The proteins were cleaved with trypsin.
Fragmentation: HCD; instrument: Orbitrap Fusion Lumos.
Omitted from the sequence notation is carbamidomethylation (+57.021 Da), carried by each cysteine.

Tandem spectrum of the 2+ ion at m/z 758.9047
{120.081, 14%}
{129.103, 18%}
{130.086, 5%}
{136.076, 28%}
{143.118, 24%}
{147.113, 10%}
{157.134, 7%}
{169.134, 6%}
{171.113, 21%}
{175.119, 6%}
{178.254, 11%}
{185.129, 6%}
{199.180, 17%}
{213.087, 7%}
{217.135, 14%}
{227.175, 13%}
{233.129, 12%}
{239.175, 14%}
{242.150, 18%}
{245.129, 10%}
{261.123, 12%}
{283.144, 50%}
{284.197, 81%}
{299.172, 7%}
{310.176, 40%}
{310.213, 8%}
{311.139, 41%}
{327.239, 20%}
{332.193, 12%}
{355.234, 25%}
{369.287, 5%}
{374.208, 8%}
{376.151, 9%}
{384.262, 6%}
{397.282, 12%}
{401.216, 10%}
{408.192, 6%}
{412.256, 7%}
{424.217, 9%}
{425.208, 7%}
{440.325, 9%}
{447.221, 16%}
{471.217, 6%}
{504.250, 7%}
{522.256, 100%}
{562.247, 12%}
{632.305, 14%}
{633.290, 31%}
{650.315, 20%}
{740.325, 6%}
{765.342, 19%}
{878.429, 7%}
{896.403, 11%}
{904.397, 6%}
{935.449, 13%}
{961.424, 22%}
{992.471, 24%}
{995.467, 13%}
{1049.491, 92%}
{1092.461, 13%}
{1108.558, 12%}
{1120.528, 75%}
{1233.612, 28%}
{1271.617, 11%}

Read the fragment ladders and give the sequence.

The 2+ precursor ion, m/z 758.9047, has neutral mass 1515.795 Da.

y ladder as read from the C-terminus, with water plus a proton (19.018) as the base:
y1 147.113: +128.095 = K
y2 310.176: +163.063 = Y
y3 425.208: +115.032 = D
y4 522.256: +97.048 = P
y5 650.315: +128.059 = Q
y6 765.342: +115.027 = D
y7 878.429: +113.087 = L/I
y8 935.449: +57.020 = G
y9 992.471: +57.022 = G
y10 1049.491: +57.020 = G
y11 1120.528: +71.037 = A
y12 1233.612: +113.084 = L/I
Remainder from the last y ion to MH+: 283.19 = an open gap

b ions, from the N-terminus, starting at a proton (1.007):
b2 171.113: +170.106 = a gap that could be A + V, or G + L/I
b3 284.197: +113.084 = L/I
b4 397.282: +113.085 = L/I

So far the sequence reads <gap 170.106>LLAGGGLDQPDYK, with masses in place of the unread parts. Each L may be isoleucine.

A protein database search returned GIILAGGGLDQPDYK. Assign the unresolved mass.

170.106 Da is GI, whose residues add up to 170.106.
The whole peptide comes to 1515.793 Da, against 1515.795 measured.

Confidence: almost certain
Ions assigned:
147.113: y(1)
310.176: y(2)
425.208: y(3)
522.256: y(4)
650.315: y(5)
765.342: y(6)
878.429: y(7)
935.449: y(8)
992.471: y(9)
1049.491: y(10)
1120.528: y(11)
1233.612: y(12)
171.113: b(2)
284.197: b(3)
397.282: b(4)
129.103: y(1)-H2O
130.086: y(1)-NH3
504.250: y(4)-H2O
632.305: y(5)-H2O
633.290: y(5)-NH3
143.118: a(2)
369.287: a(4)
157.134: int(LA-CO)
185.129: int(LA)
199.180: int(II-CO)
213.087: int(PD)
227.175: int(II)
242.150: int(LAG)
299.172: int(LAGG)
355.234: int(ILAG)
376.151: int(PDY)
136.076: immonium Y